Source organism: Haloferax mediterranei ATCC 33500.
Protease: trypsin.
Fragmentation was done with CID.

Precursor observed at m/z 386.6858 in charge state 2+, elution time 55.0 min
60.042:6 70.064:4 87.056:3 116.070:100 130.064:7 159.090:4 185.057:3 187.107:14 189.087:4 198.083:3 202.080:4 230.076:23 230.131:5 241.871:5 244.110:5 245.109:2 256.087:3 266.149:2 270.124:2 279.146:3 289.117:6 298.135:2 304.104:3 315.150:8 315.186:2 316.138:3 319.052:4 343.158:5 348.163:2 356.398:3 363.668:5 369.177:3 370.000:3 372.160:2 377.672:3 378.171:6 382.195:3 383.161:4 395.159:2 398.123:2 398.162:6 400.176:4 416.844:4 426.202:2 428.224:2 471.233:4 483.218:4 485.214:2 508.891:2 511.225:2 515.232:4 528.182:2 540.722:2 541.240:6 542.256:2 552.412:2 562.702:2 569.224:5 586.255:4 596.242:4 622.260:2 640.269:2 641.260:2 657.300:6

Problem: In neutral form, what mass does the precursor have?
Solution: 771.357 Da, where the mass equals 2 times (m/z − 1.00728).

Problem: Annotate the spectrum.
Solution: 116.07 y1; 230.08 b2; 187.11 y2; 657.30 b6; 378.17 precursor-NH3++; 569.22 b5-NH3; 343.16 b3; 586.26 b5; 471.23 int(NIGW); 202.08 a2; 383.16 b4-NH3; 70.06 P immonium; 400.18 b4; 159.09 W immonium; 87.06 N immonium; 377.67 precursor-H2O++; 428.22 int(IGWA); 640.27 b6-NH3

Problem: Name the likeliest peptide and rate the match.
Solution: DNIGWAP, highly likely, 90%

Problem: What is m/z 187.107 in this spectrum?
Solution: m/z 187.107: y2, the last 2 residues (AP), charge 1+.

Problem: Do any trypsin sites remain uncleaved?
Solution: Missed sites: 0.